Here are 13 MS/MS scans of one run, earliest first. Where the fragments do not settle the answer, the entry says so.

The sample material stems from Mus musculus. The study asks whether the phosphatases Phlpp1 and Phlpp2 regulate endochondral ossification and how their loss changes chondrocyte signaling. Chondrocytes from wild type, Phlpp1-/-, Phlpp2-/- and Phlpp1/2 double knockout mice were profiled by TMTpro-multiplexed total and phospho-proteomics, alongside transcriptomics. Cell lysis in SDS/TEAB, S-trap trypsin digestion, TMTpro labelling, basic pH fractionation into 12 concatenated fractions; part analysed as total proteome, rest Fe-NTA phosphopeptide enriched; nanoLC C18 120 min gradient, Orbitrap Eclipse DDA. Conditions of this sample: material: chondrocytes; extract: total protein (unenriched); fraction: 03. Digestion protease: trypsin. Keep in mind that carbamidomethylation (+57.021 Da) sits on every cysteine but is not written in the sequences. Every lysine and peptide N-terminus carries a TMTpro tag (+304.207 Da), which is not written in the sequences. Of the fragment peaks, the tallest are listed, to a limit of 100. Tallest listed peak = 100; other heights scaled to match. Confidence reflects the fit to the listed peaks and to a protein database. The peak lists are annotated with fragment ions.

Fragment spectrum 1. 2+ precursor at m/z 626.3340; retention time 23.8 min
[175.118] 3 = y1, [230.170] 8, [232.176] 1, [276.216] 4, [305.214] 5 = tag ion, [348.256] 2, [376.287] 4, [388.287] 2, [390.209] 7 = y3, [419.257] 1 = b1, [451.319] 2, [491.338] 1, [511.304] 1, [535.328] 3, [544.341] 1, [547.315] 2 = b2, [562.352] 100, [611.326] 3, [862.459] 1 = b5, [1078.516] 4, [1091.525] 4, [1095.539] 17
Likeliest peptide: NQVTDTNR, 0.90
Chemical formula: C44[13C]7H87N15[15N]2O19

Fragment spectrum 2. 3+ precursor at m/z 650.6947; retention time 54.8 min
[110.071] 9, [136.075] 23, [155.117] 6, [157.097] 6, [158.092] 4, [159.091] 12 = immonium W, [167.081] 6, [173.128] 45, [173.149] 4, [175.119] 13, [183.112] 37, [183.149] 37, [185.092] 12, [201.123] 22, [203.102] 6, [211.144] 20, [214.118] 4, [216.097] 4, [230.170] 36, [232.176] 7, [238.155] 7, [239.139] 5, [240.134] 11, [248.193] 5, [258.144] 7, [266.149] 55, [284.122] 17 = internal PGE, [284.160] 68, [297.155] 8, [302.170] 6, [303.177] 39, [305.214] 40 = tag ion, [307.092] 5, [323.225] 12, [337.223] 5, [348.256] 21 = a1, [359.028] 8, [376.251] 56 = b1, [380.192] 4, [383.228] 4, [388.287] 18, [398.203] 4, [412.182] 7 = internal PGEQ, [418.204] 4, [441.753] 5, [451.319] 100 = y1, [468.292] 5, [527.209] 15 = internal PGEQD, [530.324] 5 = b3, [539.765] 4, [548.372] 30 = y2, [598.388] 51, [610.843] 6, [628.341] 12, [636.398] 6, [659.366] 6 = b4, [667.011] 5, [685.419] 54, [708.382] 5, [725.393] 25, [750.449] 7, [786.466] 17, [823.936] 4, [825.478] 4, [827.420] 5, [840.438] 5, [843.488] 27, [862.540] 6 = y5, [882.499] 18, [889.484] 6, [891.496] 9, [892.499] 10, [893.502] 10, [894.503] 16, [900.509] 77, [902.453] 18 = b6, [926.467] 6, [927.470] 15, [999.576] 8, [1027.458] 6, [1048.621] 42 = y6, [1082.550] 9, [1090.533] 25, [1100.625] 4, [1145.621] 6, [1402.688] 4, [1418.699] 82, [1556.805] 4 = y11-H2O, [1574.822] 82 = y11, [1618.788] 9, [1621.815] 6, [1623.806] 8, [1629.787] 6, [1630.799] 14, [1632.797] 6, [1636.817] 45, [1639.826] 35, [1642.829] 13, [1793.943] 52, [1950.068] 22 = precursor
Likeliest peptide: APGEQDWASRPK, 0.99
Chemical formula: C74[13C]14H138N20[15N]4O25

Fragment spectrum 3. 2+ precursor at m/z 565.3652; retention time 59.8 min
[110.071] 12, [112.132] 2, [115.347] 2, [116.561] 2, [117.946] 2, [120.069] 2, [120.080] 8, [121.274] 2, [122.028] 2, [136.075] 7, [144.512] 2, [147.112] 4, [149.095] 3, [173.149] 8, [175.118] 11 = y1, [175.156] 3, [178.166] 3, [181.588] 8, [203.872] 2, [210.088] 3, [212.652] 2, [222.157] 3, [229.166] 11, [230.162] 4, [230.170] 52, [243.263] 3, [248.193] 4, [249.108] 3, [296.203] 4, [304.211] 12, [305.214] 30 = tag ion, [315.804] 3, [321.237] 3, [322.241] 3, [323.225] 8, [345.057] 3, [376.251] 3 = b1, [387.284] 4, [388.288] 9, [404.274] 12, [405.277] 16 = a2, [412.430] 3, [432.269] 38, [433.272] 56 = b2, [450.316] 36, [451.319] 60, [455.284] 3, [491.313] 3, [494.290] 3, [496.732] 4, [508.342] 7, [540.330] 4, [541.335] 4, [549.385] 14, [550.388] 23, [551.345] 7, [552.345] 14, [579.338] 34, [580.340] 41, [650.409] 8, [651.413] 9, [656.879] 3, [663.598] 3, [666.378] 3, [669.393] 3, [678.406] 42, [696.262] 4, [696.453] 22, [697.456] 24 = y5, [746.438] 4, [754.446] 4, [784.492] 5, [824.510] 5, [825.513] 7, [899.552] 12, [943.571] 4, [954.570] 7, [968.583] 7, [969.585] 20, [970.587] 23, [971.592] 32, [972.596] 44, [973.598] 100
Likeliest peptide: AGLRPRR, 0.70 / another sequence or form, 0.30

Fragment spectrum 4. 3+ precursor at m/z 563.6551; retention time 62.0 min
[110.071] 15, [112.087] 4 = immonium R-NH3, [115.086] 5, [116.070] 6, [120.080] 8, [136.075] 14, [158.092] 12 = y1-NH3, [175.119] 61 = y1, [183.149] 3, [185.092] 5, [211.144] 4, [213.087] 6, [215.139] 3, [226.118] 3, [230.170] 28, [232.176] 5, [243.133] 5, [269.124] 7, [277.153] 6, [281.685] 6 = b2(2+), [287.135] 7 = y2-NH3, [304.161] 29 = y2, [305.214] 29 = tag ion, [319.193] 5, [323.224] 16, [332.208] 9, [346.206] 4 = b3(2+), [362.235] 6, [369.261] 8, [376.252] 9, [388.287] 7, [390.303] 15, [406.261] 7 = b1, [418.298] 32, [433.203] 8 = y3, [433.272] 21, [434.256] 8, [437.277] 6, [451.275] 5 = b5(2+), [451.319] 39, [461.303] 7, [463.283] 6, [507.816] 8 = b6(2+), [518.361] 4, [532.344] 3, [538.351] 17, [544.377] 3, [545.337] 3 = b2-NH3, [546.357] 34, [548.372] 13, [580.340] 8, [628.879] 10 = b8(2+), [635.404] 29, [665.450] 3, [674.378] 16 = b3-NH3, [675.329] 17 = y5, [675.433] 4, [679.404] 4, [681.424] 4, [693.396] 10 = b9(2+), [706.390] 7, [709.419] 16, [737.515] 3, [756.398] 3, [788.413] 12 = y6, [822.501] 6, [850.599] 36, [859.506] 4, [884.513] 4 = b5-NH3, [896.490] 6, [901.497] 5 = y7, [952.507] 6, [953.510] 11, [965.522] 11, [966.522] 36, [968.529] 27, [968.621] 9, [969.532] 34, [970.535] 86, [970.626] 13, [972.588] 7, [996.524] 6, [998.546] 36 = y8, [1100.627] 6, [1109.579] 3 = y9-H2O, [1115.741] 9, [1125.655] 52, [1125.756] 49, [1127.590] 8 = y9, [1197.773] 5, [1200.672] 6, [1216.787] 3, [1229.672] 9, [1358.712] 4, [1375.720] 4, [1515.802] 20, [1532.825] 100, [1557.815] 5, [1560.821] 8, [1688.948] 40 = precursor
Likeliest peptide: TREPLILEEER, 0.99
Chemical formula: C67[13C]7H126N18[15N]2O24

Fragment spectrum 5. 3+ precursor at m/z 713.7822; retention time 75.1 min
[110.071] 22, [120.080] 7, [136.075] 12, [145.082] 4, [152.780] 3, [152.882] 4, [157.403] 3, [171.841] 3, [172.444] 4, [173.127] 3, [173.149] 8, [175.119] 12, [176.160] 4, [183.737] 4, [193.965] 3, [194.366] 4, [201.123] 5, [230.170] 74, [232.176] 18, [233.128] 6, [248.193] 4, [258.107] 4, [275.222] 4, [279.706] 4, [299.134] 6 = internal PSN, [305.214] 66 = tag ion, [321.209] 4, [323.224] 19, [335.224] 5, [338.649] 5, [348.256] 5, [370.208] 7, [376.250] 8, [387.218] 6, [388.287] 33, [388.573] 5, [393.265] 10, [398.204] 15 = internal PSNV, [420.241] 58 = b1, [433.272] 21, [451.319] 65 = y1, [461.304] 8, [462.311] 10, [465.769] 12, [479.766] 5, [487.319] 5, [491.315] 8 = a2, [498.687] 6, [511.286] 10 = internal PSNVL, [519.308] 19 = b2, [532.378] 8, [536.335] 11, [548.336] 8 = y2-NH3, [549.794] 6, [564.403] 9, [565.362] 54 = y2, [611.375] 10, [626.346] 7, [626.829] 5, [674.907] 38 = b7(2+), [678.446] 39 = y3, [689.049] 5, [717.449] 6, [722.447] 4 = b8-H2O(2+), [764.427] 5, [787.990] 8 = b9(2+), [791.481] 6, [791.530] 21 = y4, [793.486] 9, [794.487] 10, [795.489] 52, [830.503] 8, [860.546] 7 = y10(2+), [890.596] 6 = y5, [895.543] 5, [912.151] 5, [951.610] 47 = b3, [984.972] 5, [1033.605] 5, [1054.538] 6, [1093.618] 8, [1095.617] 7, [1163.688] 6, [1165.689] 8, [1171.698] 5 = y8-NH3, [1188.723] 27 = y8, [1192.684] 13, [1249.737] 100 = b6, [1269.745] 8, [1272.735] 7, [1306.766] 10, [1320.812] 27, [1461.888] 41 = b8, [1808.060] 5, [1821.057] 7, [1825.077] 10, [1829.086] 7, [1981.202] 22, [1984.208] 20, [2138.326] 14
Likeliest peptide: DVKPSNVLINK, 0.99
Chemical formula: C78[13C]21H170N18[15N]6O26

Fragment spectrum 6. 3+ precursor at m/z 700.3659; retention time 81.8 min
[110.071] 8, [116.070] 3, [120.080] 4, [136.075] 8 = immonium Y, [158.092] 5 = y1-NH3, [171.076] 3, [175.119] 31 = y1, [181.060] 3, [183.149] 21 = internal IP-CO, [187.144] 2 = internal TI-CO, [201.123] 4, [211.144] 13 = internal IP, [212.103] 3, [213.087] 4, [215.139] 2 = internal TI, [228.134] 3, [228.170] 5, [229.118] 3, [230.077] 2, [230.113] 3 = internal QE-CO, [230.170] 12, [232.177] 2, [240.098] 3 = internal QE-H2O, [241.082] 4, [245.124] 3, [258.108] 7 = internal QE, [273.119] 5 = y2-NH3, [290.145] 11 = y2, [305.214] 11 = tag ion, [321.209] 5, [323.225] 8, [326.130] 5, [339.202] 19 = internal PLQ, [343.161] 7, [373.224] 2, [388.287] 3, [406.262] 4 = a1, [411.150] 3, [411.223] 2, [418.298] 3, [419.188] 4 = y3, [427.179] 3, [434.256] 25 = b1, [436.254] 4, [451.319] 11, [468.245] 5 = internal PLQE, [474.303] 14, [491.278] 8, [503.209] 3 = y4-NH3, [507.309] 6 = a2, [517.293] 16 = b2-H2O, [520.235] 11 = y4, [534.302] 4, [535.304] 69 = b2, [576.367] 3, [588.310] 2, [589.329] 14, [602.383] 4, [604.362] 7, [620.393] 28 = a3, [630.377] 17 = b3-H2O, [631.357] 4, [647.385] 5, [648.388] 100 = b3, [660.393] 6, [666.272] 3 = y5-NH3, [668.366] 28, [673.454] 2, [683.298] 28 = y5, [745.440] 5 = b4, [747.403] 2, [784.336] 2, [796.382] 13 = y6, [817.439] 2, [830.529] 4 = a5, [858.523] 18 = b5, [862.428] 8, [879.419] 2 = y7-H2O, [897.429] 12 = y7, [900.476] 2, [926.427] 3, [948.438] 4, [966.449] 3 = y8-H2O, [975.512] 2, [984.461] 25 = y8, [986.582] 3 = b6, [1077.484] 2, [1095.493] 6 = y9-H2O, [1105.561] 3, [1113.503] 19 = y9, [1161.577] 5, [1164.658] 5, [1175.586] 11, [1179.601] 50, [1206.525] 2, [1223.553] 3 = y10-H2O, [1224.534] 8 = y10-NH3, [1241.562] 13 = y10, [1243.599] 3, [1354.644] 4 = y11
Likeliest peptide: ETIPLQESTLYTEDR, 0.99
Chemical formula: C85[13C]7H148N20[15N]2O33

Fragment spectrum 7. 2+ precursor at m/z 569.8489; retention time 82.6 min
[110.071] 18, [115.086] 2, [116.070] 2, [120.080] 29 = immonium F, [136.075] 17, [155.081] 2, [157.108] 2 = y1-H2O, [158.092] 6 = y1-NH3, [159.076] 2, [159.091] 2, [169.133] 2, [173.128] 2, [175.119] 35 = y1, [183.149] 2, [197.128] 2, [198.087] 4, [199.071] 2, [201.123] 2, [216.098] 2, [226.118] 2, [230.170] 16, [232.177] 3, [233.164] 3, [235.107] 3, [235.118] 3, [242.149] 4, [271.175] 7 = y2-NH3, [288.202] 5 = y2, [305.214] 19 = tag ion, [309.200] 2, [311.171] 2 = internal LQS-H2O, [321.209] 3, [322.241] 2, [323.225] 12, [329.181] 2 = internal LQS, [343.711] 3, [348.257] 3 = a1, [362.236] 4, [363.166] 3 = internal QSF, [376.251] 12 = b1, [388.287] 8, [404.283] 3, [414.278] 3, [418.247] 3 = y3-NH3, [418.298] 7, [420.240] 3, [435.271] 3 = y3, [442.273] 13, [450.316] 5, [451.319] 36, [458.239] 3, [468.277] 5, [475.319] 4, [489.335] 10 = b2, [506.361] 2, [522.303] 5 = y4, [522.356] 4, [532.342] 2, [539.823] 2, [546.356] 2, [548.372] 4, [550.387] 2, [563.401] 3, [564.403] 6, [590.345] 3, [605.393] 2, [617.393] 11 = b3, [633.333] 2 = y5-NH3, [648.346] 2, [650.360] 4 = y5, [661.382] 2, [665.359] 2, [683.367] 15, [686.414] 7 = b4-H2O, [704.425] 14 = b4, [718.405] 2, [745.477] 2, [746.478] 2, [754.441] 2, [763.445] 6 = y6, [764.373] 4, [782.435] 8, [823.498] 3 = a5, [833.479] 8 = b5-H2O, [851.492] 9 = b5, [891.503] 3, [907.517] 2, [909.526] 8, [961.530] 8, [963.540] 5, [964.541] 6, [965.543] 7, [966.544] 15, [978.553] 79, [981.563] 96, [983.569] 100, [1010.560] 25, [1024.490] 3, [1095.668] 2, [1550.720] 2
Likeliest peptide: ALQSFIR, 0.99
Chemical formula: C46[13C]7H88N12[15N]2O13

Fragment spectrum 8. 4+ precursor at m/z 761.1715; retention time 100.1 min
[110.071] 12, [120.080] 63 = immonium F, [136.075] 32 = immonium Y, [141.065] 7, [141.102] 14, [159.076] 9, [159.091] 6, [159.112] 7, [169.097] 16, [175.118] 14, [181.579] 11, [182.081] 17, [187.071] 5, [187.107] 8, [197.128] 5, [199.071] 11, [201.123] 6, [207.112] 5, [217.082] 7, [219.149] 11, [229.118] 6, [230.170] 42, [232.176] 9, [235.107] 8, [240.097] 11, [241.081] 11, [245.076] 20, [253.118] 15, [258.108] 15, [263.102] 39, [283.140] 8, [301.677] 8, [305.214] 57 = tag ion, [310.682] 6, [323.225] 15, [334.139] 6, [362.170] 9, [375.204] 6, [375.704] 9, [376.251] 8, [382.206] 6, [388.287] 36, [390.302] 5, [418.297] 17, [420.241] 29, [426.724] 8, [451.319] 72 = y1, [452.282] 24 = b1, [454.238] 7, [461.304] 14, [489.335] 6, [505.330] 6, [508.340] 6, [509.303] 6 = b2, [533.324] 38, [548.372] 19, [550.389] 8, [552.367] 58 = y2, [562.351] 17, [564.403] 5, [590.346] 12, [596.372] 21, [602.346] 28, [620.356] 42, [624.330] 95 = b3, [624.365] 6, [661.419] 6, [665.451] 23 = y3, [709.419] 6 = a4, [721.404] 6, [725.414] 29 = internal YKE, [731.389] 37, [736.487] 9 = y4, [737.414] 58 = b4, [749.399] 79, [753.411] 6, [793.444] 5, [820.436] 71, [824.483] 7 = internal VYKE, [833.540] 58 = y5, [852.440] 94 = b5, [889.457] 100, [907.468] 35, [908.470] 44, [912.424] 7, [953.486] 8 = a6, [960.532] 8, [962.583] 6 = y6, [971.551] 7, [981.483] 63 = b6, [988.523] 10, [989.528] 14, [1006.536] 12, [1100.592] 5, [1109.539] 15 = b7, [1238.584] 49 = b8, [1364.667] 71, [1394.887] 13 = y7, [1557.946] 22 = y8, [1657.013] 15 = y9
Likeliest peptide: FGDLDEQEFVYKEPAITK, 0.99
Chemical formula: C122[13C]21H220N24[15N]6O41

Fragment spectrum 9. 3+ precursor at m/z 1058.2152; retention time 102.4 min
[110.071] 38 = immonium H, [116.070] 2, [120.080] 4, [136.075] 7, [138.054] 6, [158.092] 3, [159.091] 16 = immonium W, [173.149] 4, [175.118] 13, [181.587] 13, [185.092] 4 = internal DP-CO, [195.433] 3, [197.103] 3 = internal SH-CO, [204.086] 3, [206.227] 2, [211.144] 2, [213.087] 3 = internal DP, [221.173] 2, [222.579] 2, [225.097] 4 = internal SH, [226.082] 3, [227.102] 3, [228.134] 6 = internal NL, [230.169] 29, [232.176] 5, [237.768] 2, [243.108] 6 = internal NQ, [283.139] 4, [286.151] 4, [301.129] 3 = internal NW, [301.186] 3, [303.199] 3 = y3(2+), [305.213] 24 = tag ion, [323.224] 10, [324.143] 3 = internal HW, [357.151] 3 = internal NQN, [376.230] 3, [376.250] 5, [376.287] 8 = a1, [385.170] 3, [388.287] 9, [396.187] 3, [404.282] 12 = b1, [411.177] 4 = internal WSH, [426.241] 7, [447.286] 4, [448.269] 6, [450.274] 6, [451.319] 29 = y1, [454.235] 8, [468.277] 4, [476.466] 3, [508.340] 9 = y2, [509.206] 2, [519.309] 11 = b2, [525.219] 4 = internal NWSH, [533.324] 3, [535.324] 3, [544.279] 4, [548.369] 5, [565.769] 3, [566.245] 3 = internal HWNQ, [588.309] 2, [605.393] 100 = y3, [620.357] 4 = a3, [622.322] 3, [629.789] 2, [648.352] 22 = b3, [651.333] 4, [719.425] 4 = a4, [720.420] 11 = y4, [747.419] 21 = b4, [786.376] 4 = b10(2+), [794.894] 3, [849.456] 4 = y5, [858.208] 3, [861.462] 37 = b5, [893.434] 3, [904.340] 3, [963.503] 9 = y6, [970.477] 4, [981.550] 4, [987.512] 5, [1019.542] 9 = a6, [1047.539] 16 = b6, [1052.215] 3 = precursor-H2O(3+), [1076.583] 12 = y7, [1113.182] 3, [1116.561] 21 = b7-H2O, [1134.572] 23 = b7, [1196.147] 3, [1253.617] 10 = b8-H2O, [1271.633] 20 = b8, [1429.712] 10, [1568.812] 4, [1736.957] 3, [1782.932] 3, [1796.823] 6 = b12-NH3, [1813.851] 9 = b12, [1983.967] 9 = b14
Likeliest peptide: VDEVNWSHWNQNLGIINEDPGK, 0.99
Chemical formula: C129[13C]14H216N34[15N]4O43

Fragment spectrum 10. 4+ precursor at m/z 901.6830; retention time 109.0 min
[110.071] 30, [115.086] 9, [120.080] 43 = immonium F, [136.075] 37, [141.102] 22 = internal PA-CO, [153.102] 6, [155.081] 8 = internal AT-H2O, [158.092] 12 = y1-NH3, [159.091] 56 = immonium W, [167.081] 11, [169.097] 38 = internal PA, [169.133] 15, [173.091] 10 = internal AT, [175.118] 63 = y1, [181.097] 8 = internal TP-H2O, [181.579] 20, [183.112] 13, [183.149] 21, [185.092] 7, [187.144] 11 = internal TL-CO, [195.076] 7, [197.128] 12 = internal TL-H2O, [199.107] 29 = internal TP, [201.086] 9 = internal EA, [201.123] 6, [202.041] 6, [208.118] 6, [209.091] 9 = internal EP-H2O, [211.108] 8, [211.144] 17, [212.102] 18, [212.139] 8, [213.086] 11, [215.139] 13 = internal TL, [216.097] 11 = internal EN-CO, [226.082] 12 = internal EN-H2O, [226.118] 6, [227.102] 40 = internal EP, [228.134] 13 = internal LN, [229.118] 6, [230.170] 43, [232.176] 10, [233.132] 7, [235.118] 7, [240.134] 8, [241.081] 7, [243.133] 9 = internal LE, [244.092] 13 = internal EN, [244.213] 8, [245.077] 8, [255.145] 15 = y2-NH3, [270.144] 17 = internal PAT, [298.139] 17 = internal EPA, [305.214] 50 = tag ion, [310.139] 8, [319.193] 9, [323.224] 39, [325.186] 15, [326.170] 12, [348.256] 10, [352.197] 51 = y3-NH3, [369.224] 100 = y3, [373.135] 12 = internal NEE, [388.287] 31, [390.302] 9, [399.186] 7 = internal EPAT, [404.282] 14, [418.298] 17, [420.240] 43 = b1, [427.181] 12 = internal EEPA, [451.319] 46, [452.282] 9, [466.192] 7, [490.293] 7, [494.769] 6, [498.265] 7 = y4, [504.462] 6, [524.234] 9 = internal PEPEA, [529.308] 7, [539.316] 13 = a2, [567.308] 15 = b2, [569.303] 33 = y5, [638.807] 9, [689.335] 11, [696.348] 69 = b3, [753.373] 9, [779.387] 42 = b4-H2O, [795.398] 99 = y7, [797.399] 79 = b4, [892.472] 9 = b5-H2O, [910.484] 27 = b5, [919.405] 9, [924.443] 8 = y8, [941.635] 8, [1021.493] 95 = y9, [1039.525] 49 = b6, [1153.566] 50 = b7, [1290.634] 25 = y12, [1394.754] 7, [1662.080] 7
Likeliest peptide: DFETLENWM[Oxidation]LQTLNEEPATPEPEAEPPR, 0.98
Chemical formula: C152[13C]7H240N36[15N]2O55S

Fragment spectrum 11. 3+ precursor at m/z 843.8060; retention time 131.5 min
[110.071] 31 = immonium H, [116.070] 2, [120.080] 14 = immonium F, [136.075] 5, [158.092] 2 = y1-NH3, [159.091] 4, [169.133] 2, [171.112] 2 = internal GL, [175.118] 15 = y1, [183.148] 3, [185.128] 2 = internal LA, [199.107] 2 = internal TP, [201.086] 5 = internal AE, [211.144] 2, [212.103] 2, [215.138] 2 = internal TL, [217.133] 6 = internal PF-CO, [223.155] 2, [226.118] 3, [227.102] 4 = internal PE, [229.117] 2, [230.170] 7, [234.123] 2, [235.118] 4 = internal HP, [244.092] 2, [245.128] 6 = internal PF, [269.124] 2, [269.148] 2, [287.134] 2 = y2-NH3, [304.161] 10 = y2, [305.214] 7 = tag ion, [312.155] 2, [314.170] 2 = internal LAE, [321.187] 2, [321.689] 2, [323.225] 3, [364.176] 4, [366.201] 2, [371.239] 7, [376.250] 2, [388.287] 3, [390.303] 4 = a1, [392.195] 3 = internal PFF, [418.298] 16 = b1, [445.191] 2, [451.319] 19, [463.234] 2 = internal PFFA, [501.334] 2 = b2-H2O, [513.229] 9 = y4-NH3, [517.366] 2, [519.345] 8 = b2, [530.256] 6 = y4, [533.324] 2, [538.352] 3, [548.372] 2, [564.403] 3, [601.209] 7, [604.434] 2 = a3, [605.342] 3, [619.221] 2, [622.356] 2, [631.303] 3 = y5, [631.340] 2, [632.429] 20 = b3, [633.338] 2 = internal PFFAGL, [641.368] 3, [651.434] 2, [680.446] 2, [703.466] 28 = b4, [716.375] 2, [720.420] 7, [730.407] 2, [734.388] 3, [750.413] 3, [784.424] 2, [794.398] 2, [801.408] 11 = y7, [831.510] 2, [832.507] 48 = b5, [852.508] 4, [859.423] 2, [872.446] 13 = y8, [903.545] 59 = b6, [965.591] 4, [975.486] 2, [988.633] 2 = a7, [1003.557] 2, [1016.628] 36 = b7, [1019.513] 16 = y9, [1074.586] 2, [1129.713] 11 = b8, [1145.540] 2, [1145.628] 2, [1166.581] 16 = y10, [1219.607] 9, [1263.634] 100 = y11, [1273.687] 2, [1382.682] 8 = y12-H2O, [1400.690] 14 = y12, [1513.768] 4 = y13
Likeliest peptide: ITLAEALLHPFFAGLTPEER, 0.99
Chemical formula: C112[13C]7H186N26[15N]2O32

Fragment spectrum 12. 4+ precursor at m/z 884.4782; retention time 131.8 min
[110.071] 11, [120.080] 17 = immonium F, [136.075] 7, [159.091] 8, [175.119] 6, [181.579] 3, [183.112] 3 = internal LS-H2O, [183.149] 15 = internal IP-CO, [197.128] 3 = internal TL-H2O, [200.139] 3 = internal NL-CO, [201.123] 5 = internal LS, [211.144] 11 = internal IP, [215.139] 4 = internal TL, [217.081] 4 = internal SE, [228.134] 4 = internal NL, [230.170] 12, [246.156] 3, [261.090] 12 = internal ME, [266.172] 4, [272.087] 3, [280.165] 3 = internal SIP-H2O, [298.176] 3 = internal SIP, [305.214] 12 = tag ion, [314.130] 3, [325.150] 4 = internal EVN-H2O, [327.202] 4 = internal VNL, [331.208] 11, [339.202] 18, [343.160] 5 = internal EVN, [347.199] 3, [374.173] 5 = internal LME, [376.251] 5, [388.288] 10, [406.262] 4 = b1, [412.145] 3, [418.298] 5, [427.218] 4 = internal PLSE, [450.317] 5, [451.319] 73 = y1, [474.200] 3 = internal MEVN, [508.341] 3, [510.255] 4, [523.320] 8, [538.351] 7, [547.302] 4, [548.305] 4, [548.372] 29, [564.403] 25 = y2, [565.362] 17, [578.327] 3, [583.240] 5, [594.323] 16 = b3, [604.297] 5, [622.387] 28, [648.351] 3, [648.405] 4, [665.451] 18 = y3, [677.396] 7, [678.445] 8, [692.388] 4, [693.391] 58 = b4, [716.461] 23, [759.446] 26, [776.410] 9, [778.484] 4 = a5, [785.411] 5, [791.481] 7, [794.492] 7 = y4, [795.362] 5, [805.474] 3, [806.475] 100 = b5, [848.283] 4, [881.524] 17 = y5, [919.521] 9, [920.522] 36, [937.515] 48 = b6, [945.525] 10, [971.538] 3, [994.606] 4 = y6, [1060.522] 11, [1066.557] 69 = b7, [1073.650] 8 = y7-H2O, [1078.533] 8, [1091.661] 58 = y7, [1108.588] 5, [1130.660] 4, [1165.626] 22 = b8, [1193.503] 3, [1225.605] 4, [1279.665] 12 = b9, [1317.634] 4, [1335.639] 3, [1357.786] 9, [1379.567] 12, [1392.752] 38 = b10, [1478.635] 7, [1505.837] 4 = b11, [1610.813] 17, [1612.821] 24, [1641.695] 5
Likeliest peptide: TGMVLMEVNLLSGFSASSDSIPLSETLK, 0.99
Chemical formula: C143[13C]14H262N32[15N]4O50S2

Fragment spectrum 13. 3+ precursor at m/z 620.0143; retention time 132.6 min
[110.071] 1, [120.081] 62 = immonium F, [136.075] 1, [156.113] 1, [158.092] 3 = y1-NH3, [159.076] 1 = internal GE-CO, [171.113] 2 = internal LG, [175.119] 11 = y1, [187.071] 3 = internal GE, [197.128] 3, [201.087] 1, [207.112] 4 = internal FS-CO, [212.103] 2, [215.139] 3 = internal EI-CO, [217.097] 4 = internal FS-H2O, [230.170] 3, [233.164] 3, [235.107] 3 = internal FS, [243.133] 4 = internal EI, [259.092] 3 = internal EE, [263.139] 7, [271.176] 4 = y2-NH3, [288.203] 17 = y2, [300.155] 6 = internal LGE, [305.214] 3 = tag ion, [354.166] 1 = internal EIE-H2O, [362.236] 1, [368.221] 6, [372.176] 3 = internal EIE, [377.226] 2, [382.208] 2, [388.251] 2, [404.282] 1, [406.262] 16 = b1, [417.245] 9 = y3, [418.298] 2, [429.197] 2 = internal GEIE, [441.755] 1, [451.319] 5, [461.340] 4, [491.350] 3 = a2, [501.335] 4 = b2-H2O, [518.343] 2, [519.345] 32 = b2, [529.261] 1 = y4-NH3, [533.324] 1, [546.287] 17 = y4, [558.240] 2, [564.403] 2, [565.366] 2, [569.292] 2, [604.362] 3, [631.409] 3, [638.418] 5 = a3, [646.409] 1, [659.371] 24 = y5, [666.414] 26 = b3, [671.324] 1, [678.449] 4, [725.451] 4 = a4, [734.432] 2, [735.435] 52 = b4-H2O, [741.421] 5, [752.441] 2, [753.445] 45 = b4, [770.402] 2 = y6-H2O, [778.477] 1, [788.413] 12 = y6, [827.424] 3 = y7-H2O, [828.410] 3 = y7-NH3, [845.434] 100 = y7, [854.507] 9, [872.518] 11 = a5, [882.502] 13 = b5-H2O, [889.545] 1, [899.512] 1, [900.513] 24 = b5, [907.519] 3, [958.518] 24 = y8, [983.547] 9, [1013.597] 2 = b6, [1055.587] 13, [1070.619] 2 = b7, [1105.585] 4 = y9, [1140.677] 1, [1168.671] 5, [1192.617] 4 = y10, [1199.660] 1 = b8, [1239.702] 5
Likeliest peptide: TLFSFLGEIEELR, 0.99
Chemical formula: C80[13C]7H137N17[15N]2O25